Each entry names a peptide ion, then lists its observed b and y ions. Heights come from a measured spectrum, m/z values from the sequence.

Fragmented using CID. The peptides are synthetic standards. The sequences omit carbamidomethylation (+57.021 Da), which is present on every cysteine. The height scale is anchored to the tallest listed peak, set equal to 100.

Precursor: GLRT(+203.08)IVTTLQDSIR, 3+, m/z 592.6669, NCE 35
BEGIN PEAKS
#1 175.119:2 (y1+)
#2 245.635:1 (y4++)
#3 288.203:6 (y2+)
#4 309.664:9 (y5++)
#5 366.206:11 (y6++)
#6 372.716:1 (b5++)
#7 375.235:13 (y3+)
#8 416.730:7 (y7++)
#9 422.250:6 (b6++)
#10 467.254:23 (y8++)
#11 472.774:5 (b7++)
#12 490.262:38 (y4+)
#13 516.788:5 (y9++)
#14 523.298:6 (b8++)
#15 573.330:8 (y10++)
#16 579.840:15 (b9++)
#17 618.321:100 (y5+)
#18 631.341:6 (b4+)
#19 643.869:9 (b10++)
#20 701.383:9 (b11++)
#21 731.405:23 (y6+)
#22 744.425:6 (b5+)
#23 801.441:3 (b13++)
#24 803.444:1 (y12++)
#25 832.452:26 (y7+)
#26 843.493:15 (b6+)
#27 859.986:2 (y13++)
#28 933.500:26 (y8+)
#29 944.541:7 (b7+)
#30 1032.568:2 (y9+)
#31 1045.589:3 (b8+)
#32 1158.673:2 (b9+)
#33 1286.731:1 (b10+)
END PEAKS

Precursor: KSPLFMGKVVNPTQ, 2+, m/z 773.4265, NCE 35
BEGIN PEAKS
#1 248.124:6 (y2+)
#2 313.187:6 (b3+)
#3 345.177:56 (y3+)
#4 426.271:6 (b4+)
#5 445.252:6 (b8++)
#6 459.220:33 (y4+)
#7 487.260:3 (y9++)
#8 544.320:8 (b10++)
#9 558.288:8 (y5+)
#10 560.795:6 (y10++)
#11 573.340:14 (b5+)
#12 601.342:6 (b11++)
#13 649.868:17 (b12++)
#14 657.357:25 (y6+)
#15 665.863:39 (y12++)
#16 700.392:67 (b13++)
#17 704.380:17 (b6+)
#18 709.379:31 (y13++)
#19 761.401:50 (b7+)
#20 785.452:6 (y7+)
#21 842.473:42 (y8+)
#22 889.496:17 (b8+)
#23 973.514:36 (y9+)
#24 988.565:22 (b9+)
#25 1087.633:61 (b10+)
#26 1120.582:53 (y10+)
#27 1201.676:100 (b11+)
#28 1233.666:3 (y11+)
#29 1330.719:36 (y12+)
#30 1399.777:8 (b13+)
#31 1417.751:8 (y13+)
END PEAKS

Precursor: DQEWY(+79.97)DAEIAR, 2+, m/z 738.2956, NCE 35
BEGIN PEAKS
#1 244.093:21 (b2+)
#2 246.156:21 (y2+)
#3 337.677:8 (y6++)
#4 359.240:37 (y3+)
#5 373.135:31 (b3+)
#6 459.192:5 (y7++)
#7 488.283:34 (y4+)
#8 552.232:25 (y8++)
#9 559.215:46 (b4+)
#10 616.753:42 (y9++)
#11 674.347:64 (y6+)
#12 680.782:31 (y10++)
#13 802.244:17 (b5+)
#14 917.271:93 (b6+)
#15 988.308:16 (b7+)
#16 1103.456:100 (y8+)
#17 1117.351:27 (b8+)
#18 1230.435:28 (b9+)
#19 1232.498:21 (y9+)
#20 1301.472:15 (b10+)
END PEAKS

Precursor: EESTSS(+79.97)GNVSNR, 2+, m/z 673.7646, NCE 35
BEGIN PEAKS
#1 259.092:4 (b2+)
#2 289.162:10 (y2+)
#3 376.194:100 (y3+)
#4 447.172:2 (b4+)
#5 450.682:2 (y8++)
#6 475.262:21 (y4+)
#7 501.206:5 (y9++)
#8 544.722:25 (y10++)
#9 589.305:13 (y5+)
#10 609.243:8 (y11++)
#11 646.327:42 (y6+)
#12 758.224:4 (b7+)
#13 813.325:3 (y7+)
#14 900.357:21 (y8+)
#15 971.335:9 (b9+)
#16 1001.405:2 (y9+)
#17 1088.437:17 (y10+)
#18 1172.410:4 (b11+)
#19 1217.479:2 (y11+)
END PEAKS

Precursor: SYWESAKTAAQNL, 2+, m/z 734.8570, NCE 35
BEGIN PEAKS
#1 246.145:18 (y2+)
#2 251.103:3 (b2+)
#3 373.214:2 (y7++)
#4 374.203:15 (y3+)
#5 408.732:1 (y8++)
#6 426.698:1 (b7++)
#7 437.182:10 (b3+)
#8 445.241:29 (y4+)
#9 477.222:1 (b8++)
#10 512.740:3 (b9++)
#11 516.278:10 (y5+)
#12 548.259:9 (b10++)
#13 566.225:28 (b4+)
#14 609.809:58 (y11++)
#15 612.288:22 (b11++)
#16 617.325:28 (y6+)
#17 653.257:14 (b5+)
#18 669.310:100 (b12++)
#19 691.341:8 (y12++)
#20 724.294:16 (b6+)
#21 745.420:37 (y7+)
#22 816.457:22 (y8+)
#23 852.389:15 (b7+)
#24 903.489:43 (y9+)
#25 953.436:19 (b8+)
#26 1024.473:74 (b9+)
#27 1032.532:23 (y10+)
#28 1095.510:52 (b10+)
#29 1218.611:6 (y11+)
#30 1223.569:69 (b11+)
#31 1337.612:1 (b12+)
END PEAKS

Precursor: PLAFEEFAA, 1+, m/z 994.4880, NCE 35
BEGIN PEAKS
#1 429.250:7 (b4+)
#2 558.292:19 (b5+)
#3 566.246:3 (y5+)
#4 687.335:40 (b6+)
#5 713.314:5 (y6+)
#6 784.351:3 (y7+)
#7 834.403:71 (b7+)
#8 897.435:4 (y8+)
#9 905.440:100 (b8+)
END PEAKS